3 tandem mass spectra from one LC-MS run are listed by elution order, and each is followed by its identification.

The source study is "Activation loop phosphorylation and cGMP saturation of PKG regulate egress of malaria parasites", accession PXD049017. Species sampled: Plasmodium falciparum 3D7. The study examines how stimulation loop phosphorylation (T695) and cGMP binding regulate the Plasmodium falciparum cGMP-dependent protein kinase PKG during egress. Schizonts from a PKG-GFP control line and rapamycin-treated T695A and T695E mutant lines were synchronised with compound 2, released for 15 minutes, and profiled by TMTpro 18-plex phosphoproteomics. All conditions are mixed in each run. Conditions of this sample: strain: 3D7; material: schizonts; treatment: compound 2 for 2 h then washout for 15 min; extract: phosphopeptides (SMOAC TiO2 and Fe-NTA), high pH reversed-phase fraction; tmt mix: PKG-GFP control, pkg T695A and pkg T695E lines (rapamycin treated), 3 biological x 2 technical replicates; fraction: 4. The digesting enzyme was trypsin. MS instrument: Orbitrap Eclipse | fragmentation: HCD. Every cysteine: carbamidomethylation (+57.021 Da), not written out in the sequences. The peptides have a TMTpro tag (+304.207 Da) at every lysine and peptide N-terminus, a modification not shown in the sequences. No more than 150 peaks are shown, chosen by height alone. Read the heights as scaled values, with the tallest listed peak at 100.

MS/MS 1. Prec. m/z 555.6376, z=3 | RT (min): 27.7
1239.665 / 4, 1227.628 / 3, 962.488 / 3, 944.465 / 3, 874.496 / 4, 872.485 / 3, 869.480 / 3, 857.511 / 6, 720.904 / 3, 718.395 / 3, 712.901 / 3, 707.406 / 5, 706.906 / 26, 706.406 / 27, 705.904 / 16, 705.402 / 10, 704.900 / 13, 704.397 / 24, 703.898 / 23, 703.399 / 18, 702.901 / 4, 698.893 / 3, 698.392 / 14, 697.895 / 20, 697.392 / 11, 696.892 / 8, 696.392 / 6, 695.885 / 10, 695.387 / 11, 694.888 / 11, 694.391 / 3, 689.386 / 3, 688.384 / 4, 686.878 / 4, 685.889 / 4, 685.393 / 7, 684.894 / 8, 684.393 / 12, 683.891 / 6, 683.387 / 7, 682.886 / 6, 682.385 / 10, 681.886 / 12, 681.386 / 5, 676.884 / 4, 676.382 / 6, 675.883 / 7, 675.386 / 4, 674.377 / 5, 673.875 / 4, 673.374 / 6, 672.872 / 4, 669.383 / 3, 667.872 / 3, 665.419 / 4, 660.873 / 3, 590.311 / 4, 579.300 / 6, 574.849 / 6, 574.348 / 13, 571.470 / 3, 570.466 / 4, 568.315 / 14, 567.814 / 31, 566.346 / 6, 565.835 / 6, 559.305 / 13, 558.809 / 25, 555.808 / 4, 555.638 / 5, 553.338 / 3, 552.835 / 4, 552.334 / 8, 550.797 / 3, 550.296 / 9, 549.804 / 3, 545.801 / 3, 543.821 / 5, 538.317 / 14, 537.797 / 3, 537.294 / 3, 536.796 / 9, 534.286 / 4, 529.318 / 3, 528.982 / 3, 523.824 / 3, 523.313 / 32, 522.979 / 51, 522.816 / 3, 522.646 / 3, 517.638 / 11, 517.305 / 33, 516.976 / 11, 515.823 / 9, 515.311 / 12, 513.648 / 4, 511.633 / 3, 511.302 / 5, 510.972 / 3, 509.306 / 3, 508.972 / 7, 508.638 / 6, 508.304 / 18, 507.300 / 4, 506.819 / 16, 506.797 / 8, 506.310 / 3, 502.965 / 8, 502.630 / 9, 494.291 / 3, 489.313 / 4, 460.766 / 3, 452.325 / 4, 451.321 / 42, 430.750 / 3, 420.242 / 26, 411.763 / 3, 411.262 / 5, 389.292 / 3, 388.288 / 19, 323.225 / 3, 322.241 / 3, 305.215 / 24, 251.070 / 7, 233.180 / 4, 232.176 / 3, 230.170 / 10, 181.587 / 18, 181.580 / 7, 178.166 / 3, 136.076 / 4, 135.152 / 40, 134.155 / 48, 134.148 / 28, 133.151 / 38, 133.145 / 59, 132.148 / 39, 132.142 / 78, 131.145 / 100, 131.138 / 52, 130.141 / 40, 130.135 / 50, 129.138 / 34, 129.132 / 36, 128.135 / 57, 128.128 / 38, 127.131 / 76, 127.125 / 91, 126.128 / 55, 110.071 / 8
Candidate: DTS[Phospho]RRVDK
How sure: high
Also possible: -
PTMs: phosphorylation on S3
From protein: Uncharacterized protein (PF3D7_0212500, O96205)
Matched peaks: 126.128 [reporter], 127.125 [reporter], 127.131 [reporter], 128.128 [reporter], 128.135 [reporter], 129.132 [reporter], 129.138 [reporter], 130.135 [reporter], 130.141 [reporter], 131.138 [reporter], 131.145 [reporter], 132.142 [reporter], 132.148 [reporter], 133.145 [reporter], 133.151 [reporter], 134.148 [reporter], 134.155 [reporter], 135.152 [reporter], 305.215 [cleaved tag], 411.262 [y4++], 411.763 [y4++ isotope], 420.242 [b1], 451.321 [y1], 452.325 [y1 isotope], 489.313 [y5++], 522.979 [parent-H3PO4+++], 523.313 [parent-H3PO4+++ isotope], 555.638 [parent+++], 558.809 [b7-H3PO4++], 559.305 [b7-H3PO4++ isotope], 566.346 [y2], 574.348 [y7-H3PO4++], 574.849 [y7-H3PO4++ isotope], 590.311 [b3-H3PO4], 665.419 [y3]

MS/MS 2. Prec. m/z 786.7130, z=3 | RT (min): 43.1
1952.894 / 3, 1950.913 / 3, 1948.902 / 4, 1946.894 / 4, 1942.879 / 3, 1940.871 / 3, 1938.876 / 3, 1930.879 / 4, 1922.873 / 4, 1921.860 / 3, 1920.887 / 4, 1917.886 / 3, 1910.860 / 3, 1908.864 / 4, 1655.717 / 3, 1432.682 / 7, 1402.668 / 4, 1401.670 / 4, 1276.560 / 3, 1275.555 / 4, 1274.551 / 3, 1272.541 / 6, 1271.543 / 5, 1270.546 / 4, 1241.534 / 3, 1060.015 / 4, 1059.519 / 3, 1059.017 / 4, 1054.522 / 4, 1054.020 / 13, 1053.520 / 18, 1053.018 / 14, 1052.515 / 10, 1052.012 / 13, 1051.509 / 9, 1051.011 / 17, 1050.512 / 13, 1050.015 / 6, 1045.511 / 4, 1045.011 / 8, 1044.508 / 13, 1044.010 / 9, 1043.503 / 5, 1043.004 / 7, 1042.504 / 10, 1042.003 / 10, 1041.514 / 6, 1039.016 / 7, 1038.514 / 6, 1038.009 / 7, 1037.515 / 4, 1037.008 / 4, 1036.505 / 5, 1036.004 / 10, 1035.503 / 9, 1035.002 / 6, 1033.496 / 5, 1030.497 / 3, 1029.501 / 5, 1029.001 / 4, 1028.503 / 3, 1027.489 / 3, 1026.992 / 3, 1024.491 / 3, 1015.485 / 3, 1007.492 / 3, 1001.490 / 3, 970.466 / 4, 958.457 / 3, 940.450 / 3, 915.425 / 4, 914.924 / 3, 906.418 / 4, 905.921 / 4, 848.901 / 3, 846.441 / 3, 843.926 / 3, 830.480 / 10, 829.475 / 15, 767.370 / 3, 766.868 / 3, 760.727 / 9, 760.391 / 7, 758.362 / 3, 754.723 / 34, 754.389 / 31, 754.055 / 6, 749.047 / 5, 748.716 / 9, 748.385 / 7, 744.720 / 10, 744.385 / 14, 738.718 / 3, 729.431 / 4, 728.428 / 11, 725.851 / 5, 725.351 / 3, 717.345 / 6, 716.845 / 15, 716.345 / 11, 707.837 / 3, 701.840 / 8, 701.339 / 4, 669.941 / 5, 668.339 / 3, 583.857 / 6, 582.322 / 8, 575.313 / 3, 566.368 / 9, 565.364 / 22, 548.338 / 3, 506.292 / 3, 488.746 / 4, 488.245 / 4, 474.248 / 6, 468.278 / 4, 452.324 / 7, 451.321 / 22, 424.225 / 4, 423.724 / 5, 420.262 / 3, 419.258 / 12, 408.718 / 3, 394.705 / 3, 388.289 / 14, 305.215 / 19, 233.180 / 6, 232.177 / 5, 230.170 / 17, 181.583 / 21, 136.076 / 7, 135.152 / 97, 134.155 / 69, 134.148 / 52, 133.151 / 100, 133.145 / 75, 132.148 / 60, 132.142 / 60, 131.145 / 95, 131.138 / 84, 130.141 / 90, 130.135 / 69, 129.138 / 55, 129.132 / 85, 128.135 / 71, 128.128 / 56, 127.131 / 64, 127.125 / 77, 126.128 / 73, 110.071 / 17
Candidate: NSS[Phospho]RDELNNDTYNK
How sure: fairly high
Also possible: -
PTMs: phosphorylation on S3
From protein: U3 small nucleolar RNA-associated protein 12, putative (PF3D7_1448000, Q8IKZ5)
Matched peaks: 126.128 [reporter], 127.125 [reporter], 127.131 [reporter], 128.128 [reporter], 128.135 [reporter], 129.132 [reporter], 129.138 [reporter], 130.135 [reporter], 130.141 [reporter], 131.138 [reporter], 131.145 [reporter], 132.142 [reporter], 132.148 [reporter], 133.145 [reporter], 133.151 [reporter], 134.148 [reporter], 134.155 [reporter], 135.152 [reporter], 136.076 [Imm-Y], 305.215 [cleaved tag], 419.258 [b1], 420.262 [b1 isotope], 423.724 [b5-H3PO4++], 424.225 [b5-H3PO4++ isotope], 451.321 [y1], 452.324 [y1 isotope], 488.245 [b6-H3PO4++], 488.746 [b6-H3PO4++ isotope], 506.292 [b2], 548.338 [y2-NH3], 565.364 [y2], 566.368 [y2 isotope], 575.313 [b3-H3PO4], 716.345 [b10-H3PO4++], 716.845 [b10-H3PO4++ isotope], 717.345 [b10-H3PO4++ 2nd isotope], 728.428 [y3], 729.431 [y3 isotope], 754.055 [parent-H3PO4+++], 766.868 [b11-H3PO4++], 767.370 [b11-H3PO4++ isotope], 829.475 [y4], 830.480 [y4 isotope], 846.441 [b5-H3PO4], 1041.514 [y6-NH3], 1921.860 [y13-H2O], 1922.873 [y13-H2O isotope]

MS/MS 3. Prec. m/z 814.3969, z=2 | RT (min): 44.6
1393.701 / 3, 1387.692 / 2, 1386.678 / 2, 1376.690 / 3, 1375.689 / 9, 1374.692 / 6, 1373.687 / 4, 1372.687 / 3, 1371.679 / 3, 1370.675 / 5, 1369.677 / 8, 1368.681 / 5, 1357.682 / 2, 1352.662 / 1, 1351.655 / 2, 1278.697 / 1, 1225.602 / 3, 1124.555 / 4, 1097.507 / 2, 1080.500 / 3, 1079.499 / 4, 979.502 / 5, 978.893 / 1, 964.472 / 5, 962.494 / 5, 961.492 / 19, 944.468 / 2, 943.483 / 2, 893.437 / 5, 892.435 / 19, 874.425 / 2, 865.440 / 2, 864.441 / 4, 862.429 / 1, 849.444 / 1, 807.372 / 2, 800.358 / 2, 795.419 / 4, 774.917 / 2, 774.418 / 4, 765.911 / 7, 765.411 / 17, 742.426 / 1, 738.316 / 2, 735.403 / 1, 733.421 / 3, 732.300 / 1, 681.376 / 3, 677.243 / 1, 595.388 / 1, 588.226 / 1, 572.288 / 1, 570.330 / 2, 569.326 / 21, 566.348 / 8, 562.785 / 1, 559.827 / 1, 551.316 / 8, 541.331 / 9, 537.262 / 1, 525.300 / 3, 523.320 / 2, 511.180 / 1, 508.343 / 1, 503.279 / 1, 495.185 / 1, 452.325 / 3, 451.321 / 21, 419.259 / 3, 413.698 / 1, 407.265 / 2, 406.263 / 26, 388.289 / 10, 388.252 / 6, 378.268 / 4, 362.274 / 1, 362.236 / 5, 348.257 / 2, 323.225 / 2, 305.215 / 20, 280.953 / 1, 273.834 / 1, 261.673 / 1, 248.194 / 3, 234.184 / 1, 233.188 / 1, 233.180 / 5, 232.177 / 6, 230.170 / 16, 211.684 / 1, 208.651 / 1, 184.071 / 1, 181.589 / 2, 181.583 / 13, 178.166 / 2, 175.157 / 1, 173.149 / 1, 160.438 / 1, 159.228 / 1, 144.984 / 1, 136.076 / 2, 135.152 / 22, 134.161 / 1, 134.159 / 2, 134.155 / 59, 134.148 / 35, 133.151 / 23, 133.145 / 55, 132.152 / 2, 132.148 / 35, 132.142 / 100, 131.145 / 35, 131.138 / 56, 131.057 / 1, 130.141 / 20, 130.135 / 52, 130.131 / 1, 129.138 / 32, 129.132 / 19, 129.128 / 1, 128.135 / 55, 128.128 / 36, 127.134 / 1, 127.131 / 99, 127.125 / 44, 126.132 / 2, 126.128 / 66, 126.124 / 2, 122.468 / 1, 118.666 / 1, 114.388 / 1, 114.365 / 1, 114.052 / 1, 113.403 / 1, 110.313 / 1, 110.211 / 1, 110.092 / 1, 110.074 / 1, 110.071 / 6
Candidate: TYPS[Phospho]NDDK
How sure: high
Also possible: -
PTMs: phosphorylation on S4
From protein: AP2 domain transcription factor, putative (PF3D7_0613800, C6KSY0)
Matched peaks: 126.124 [reporter], 126.128 [reporter], 126.132 [reporter], 127.125 [reporter], 127.131 [reporter], 127.134 [reporter], 128.128 [reporter], 128.135 [reporter], 129.128 [reporter], 129.132 [reporter], 129.138 [reporter], 130.131 [reporter], 130.135 [reporter], 130.141 [reporter], 131.138 [reporter], 131.145 [reporter], 132.142 [reporter], 132.148 [reporter], 132.152 [reporter], 133.145 [reporter], 133.151 [reporter], 134.148 [reporter], 134.155 [reporter], 134.159 [reporter], 134.161 [reporter], 135.152 [reporter], 136.076 [Imm-Y], 305.215 [cleaved tag], 378.268 [a1], 406.263 [b1], 407.265 [b1 isotope], 451.321 [y1], 452.325 [y1 isotope], 541.331 [a2], 551.316 [b2-H2O], 562.785 [y7-H3PO4++], 566.348 [y2], 569.326 [b2], 570.330 [b2 isotope], 681.376 [y3], 735.403 [b4-H3PO4], 765.411 [parent-H3PO4++], 765.911 [parent-H3PO4++ isotope], 795.419 [y4], 849.444 [b5-H3PO4], 864.441 [y5-H3PO4], 865.440 [y5-H3PO4 isotope], 961.492 [y6-H3PO4], 962.494 [y6-H3PO4 isotope], 964.472 [b6-H3PO4], 1079.499 [b7-H3PO4], 1080.500 [b7-H3PO4 isotope], 1124.555 [y7-H3PO4]